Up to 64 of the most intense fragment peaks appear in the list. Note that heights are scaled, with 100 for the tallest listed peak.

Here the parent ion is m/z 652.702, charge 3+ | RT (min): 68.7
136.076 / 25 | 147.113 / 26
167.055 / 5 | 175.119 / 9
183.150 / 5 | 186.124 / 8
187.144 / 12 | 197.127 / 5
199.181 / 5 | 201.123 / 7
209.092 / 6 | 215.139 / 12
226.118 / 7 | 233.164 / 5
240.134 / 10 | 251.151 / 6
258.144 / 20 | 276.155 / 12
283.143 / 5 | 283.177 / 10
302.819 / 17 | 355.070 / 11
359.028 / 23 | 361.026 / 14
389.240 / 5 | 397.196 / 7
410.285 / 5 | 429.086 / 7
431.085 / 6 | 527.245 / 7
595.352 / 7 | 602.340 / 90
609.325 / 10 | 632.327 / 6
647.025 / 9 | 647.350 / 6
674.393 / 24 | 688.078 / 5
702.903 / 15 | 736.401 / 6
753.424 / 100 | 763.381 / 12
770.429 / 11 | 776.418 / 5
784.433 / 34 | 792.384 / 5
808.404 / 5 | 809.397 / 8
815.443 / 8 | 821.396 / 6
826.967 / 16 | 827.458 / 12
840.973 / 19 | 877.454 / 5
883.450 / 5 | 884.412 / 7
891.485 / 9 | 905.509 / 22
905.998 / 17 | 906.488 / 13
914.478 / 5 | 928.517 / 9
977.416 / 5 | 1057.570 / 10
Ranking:
  RLSLPADIRIPDGYLEK	highly likely, 90%
Mods: none; Elemental formula: C88H146N24O26; Bond coverage: 7 of 16; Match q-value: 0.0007; Taxon: Mus musculus; Neutral mass: 1955.084 Da
Peaks accounted for:
y1	147.113
y2	276.155
y3	389.240
y5	609.325
y7	821.396
y10^2	602.340
b7	753.424
b12^2	674.393
b13^2	702.903
b14^2	784.433
b15^2	840.973
y2-H2O	258.144
y16-H2O^2	891.485
b7-NH3	736.401
precursor-NH3^3	647.025
internal LS	201.123
Y immonium	136.076

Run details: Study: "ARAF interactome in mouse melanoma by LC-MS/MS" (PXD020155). The sample material stems from Mus musculus. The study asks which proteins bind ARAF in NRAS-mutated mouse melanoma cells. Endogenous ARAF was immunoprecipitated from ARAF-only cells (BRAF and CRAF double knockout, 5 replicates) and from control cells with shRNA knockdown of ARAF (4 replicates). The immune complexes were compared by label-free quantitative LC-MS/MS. Recorded for this sample: strain: NRAS-mutated mouse melanoma cells; material: cultured melanoma cells; medium: HAM F-12 with 10% fetal bovine serum; extract: anti-ARAF immunoprecipitation, on-bead tryptic digest. The protein sample was treated with trypsin for digestion. Peptides were fragmented with HCD and the spectra were recorded on Q Exactive HF-X.